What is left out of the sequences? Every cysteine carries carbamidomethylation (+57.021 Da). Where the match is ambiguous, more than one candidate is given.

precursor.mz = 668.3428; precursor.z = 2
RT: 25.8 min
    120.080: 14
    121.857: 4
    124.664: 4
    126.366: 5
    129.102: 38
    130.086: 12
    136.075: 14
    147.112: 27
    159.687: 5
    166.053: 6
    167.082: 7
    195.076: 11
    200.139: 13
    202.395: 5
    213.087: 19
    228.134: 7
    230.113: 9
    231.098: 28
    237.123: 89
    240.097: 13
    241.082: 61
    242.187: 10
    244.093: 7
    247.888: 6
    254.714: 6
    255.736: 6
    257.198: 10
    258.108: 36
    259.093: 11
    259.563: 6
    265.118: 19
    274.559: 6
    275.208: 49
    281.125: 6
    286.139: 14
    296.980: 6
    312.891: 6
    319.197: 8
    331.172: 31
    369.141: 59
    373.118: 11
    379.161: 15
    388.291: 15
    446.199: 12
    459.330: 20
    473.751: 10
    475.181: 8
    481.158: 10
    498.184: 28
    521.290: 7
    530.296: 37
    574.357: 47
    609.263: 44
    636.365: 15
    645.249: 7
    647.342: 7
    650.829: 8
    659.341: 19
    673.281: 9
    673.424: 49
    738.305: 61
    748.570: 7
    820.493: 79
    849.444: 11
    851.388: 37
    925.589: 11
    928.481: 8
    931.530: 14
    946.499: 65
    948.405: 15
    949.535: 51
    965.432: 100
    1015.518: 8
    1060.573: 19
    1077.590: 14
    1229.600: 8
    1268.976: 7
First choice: EEQEFVDAIKK
Match probability: 99%
Modifications: none
Formula: C59H94N14O21
Theoretical neutral mass: 1334.6718 Da
Precursor error: -0.6 ppm
Explained intensity: 51%
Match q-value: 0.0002
Organism: Flavobacterium johnsoniae
Assignments: 120.080: imm(F) | 129.102: y1-H2O | 130.086: y1-NH3 | 147.112: y1 | 230.113: int EQ-CO | 231.098: a2 | 240.097: int EQ-H2O | 241.082: b2-H2O | 242.187: int IK | 257.198: y2-H2O | 258.108: int EQ | 259.093: b2 | 275.208: y2 | 286.139: int VDA | 369.141: b3-H2O | 388.291: y3 | 459.330: y4 | 498.184: b4-H2O | 530.296: y9-H2O++ | 574.357: y5 | 645.249: b5-H2O | 659.341: precursor-H2O++ | 673.424: y6 | 820.493: y7 | 931.530: y8-H2O | 948.405: b8 | 949.535: y8 | 1060.573: y9-NH3 | 1077.590: y9

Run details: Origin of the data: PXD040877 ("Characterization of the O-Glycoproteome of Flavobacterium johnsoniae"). The sample was taken from Flavobacterium johnsoniae UW101. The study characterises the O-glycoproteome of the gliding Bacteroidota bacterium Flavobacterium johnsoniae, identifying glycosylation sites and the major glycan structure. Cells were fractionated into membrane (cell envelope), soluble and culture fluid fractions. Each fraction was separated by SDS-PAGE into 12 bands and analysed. Sample conditions: strain: UW101; extract: SDS-PAGE gel bands, trypsin digest. Proteolytic enzyme: trypsin. Spectra from Orbitrap Fusion Lumos.